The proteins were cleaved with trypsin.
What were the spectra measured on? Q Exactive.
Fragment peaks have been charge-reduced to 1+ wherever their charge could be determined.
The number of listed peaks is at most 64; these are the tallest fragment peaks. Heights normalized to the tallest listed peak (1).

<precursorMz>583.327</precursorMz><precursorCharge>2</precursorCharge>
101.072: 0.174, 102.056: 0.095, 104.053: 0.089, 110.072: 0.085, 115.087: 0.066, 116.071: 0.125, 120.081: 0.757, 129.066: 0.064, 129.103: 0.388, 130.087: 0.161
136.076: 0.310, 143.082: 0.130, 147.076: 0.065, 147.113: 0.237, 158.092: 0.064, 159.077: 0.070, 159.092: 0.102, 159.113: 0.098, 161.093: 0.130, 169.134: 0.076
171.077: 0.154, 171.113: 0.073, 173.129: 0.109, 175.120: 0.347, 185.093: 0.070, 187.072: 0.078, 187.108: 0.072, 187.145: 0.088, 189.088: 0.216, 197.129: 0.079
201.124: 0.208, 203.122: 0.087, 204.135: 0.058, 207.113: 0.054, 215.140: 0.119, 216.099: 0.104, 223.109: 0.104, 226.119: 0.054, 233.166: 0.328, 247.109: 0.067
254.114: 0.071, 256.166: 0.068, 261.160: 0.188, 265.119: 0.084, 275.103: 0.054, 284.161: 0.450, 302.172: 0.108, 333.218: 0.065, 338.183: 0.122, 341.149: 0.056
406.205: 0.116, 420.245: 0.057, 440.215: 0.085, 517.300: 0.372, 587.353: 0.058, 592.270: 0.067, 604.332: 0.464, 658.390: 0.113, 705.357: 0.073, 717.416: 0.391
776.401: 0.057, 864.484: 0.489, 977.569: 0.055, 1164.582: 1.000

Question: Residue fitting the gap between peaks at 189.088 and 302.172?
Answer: With a residue mass of 113.084, leucine or isoleucine (L/I) matches the gap of 113.084.

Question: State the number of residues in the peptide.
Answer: 11 residues long.

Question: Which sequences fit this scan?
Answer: STIFISPSSVK
Estimated probability: 99%
Other possibilities: -

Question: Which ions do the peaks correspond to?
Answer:
  120.081 immonium F
  129.103 y_1-H2O
  130.087 y_1-NH3
  147.113 y_1
  161.093 a_2
  171.077 b_2-H2O
  189.088 b_2
  284.161 b_3-H2O
  302.172 b_3
  333.218 y_3
  420.245 y_4
  517.300 y_5
  604.332 y_6
  717.416 y_7
  864.484 y_8
  977.569 y_9